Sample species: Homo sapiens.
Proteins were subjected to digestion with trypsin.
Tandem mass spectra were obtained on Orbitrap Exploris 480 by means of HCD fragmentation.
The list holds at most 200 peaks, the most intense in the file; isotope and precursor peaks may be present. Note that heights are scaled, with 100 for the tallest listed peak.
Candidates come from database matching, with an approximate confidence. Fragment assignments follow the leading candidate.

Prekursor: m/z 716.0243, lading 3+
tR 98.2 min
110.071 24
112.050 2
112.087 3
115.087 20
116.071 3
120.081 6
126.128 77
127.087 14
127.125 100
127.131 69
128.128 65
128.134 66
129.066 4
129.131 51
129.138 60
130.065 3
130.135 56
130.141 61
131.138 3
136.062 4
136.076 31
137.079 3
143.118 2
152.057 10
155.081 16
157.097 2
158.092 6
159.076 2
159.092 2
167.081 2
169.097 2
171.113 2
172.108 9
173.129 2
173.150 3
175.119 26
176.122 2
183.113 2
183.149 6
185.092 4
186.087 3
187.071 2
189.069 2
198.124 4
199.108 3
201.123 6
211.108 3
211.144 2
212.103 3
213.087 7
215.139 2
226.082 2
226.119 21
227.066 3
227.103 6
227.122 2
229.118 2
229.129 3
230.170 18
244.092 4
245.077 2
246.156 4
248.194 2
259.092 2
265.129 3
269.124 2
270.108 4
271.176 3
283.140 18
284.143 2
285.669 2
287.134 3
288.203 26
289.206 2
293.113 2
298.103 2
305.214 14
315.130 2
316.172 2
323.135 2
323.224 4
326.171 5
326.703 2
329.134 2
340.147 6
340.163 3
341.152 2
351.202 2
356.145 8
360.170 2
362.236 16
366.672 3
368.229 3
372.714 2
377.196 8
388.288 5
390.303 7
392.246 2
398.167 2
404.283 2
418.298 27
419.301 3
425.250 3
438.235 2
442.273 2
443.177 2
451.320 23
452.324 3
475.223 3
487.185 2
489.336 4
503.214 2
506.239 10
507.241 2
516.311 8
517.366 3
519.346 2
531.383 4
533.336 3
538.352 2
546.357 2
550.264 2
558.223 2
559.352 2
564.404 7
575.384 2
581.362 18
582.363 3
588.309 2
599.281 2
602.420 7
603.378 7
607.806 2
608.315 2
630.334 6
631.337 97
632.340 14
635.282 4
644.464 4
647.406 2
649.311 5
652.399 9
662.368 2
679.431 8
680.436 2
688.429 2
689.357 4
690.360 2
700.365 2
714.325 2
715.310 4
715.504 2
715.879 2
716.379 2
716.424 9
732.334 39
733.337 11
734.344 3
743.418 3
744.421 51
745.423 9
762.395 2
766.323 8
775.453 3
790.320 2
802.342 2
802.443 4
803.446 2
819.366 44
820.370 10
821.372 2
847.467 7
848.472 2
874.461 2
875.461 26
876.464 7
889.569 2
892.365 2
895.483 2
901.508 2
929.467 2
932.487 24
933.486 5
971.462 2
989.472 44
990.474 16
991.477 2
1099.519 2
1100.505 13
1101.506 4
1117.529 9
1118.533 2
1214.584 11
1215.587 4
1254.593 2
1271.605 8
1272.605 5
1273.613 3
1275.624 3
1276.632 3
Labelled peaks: y1 at 175.119; y2 at 246.156; y3 at 377.196; y4 at 506.239; y5 at 635.282; y6 at 732.334; y6^2 at 366.672; y7 at 819.366; y9 at 989.472; y10 at 1117.529; y11 at 1214.584; y12 at 1271.605; b1 at 362.236; b3 at 516.311; b4 at 631.337; b5 at 744.421; b6 at 875.461; b7 at 932.487; y1-17 at 158.092; y2-17 at 229.129; y3-17 at 360.170; y6-18 at 714.325; y7-17 at 802.342; y9-18 at 971.462; y10-18 at 1099.519; y10-17 at 1100.505; y10-18^2 at 550.264; y11-17^2 at 599.281; a5 at 716.424; a6 at 847.467; internal PG-28 at 127.087; internal GL-28 at 143.118; internal PG at 155.081; internal SP-28 at 157.097; internal SP-18 at 167.081; internal GL at 171.113; internal LS-28 at 173.129; internal LS-18 at 183.113; internal SP at 185.092; internal QG at 186.087; internal MG at 189.069; internal PQ-28 at 198.124; internal PE-28 at 199.108; internal LS at 201.123; internal PQ at 226.119; internal PE at 227.103; internal DL at 229.118; internal EE at 259.092; internal PGD at 270.108; internal GPQ at 283.140; internal GPQG at 340.163; internal PEE at 356.145; internal SPEE at 443.177; internal PEEM at 487.185; internal PEEMA at 558.223; Imm-R-17 at 112.087; cleaved tag at 305.214; tag reporter at 126.128; tag reporter at 127.125; tag reporter at 127.131; tag reporter at 128.128; tag reporter at 128.134; tag reporter at 129.131; tag reporter at 129.138; tag reporter at 130.135; tag reporter at 130.141; tag reporter at 131.138; y1 iso1 at 176.122; internal PQ iso1 at 227.122; internal GPQ iso1 at 284.143; y4 iso1 at 507.241; b4 iso1 at 632.340; y6 iso1 at 733.337; y6 iso2 at 734.344; b5 iso1 at 745.423; y7 iso1 at 820.370; y7 iso2 at 821.372; a6 iso1 at 848.472; b6 iso1 at 876.464; b7 iso1 at 933.486; y9 iso1 at 990.474; y9 iso2 at 991.477; y10-17 iso1 at 1101.506; y10 iso1 at 1118.533; y11 iso1 at 1215.587; y12 iso1 at 1272.605; y12 iso2 at 1273.613
Top hit: [+304.2071]-GPGDLMGPQGLSPEEMAR [almost certain]
Mods: a TMTpro tag on the N-terminus; Formula: C84[13C]7H149N23[15N]2O30S2; Precursor error: -0.4 ppm; Intensity explained: 72%; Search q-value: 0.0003; Source protein: B-cell CLL/lymphoma 9-like protein (BCL9L, Q86UU0); Organism: Homo sapiens; Observed mass: 2145.051 Da; Order not shown by the fragments: P2-G3, G10-L11